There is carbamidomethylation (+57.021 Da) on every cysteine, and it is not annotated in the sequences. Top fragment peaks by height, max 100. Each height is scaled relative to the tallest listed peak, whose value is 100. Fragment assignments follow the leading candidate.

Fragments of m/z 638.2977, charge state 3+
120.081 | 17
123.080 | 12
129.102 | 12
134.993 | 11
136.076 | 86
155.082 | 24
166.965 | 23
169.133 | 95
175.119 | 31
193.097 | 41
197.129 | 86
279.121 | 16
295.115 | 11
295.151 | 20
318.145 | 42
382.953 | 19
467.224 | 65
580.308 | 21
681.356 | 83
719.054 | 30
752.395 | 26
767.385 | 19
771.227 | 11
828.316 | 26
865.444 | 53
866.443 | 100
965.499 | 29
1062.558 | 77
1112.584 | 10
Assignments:
ion	m/z
imm Y	136.076
y1	175.119
a2	193.097
b3	318.145
y3	467.224
y4	580.308
y5	681.356
y6	752.395
ID: GYPGYMYTDLATIYER (fairly confident)
Modifications: none | Intensity explained: 36% | Bond coverage: 6 of 15 | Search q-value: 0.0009 | Observed mass: 1911.871 Da | Residues whose order the peaks leave open: G1-P3, G4-L10, Y14-E15

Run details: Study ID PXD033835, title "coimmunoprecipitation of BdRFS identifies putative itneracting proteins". The sample material stems from Brachypodium distachyon. Experimental condition: material: leaf; health: healthy; extract: co-immunoprecipitation eluate, in-gel trypsin digest. The digestion used trypsin. Measurements were performed with Q Exactive HF as the instrument. These are deconvoluted peaks, so an ion of higher charge, the precursor included, can appear at its 1+ m/z.